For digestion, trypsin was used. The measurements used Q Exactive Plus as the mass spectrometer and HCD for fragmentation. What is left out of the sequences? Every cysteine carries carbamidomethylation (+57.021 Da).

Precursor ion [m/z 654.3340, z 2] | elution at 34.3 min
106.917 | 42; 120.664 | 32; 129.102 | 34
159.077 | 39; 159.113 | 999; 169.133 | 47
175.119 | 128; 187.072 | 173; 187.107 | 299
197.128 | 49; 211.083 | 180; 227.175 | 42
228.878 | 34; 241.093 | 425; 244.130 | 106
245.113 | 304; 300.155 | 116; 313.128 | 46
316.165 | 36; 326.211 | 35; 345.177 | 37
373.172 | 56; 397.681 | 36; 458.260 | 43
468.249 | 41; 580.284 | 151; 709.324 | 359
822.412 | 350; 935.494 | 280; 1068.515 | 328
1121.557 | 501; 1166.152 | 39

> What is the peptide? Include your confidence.
1) SVGELLENQYR, 0.99

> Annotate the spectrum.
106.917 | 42 unknown; 120.664 | 32 unknown; 129.102 | 34 unknown
159.077 | 39 int GE-CO; 159.113 | 999 a2; 169.133 | 47 unknown
175.119 | 128 y1; 187.072 | 173 int GE; 187.107 | 299 b2
197.128 | 49 unknown; 211.083 | 180 unknown; 227.175 | 42 int LL
228.878 | 34 unknown; 241.093 | 425 unknown; 244.130 | 106 b3
245.113 | 304 unknown; 300.155 | 116 int GEL; 313.128 | 46 unknown
316.165 | 36 unknown; 326.211 | 35 unknown; 345.177 | 37 a4
373.172 | 56 b4; 397.681 | 36 unknown; 458.260 | 43 unknown
468.249 | 41 y7^2; 580.284 | 151 y4; 709.324 | 359 y5
822.412 | 350 y6; 935.494 | 280 y7; 1068.515 | 328 unknown
1121.557 | 501 y9; 1166.152 | 39 unknown

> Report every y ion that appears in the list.
y1, y4, y5, y6, y7 and y9.

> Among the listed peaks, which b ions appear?
b2, b3 and b4.

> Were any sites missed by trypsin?
No.